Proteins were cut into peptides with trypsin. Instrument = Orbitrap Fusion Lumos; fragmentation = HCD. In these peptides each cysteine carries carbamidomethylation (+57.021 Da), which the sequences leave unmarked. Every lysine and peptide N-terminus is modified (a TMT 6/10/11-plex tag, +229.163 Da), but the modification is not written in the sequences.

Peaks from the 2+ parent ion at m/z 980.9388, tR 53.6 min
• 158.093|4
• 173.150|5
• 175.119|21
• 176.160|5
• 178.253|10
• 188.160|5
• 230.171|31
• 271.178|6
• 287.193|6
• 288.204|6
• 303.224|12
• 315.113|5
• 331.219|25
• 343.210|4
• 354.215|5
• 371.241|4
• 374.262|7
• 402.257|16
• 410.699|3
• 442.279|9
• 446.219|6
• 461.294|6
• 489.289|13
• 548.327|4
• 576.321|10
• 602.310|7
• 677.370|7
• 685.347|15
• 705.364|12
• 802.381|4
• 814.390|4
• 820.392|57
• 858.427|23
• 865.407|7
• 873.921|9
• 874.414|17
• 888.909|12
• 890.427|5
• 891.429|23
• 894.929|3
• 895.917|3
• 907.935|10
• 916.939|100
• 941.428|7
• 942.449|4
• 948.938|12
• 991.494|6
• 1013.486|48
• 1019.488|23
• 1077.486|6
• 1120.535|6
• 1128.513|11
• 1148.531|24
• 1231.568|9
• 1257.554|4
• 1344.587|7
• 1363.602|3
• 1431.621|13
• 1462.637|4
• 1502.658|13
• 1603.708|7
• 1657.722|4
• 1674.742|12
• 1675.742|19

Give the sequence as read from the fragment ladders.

For precursor m/z 980.9388 and charge 2+: neutral mass 1959.863 Da.

b ladder, read from the N-terminal end, beginning with a proton (1.007):
b1 331.219: +330.212 = T with the terminal +229.16
b2 402.257: +71.038 = A
b3 489.289: +87.032 = S
b4 576.321: +87.032 = S
b5 705.364: +129.043 = E
b6 820.392: +115.028 = D
b7 891.429: +71.037 = A
b8 1019.488: +128.059 = Q
b9 1148.531: +129.043 = E
From: last b ion; to: whole peptide (MH+ - H2O); difference: 794.33 = a stretch that the mass alone does not identify

These singly charged ions give only part of the sequence: TASSEDAQE<gap 794.33>.

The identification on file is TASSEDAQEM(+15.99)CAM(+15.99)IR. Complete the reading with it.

M(+15.99)C(+57.02)AM(+15.99)IR accounts for the 794.33 gap (calc. 794.324).
The whole peptide comes to 1959.854 Da, against 1959.863 measured.

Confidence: 99%
Ions assigned:
y1: 175.119
y2: 288.204
b1: 331.219
b2: 402.257
b3: 489.289
b4: 576.321
b5: 705.364
b6: 820.392
b7: 891.429
b8: 1019.488
b9: 1148.531
y1-NH3: 158.093
y2-NH3: 271.178
y3-CH4SO: 371.241
y4-CH4SO: 442.279
y5-CH4SO: 602.310
y9-CH4SO: 1077.486
b6-H2O: 802.381
b10-CH4SO: 1231.568
b12-CH4SO: 1462.637
a1: 303.224
a2: 374.262
a3: 461.294
a4: 548.327
a5: 677.370
a8: 991.494
a9: 1120.535
precursor-CH4SO 2+: 948.938
tag ion: 230.171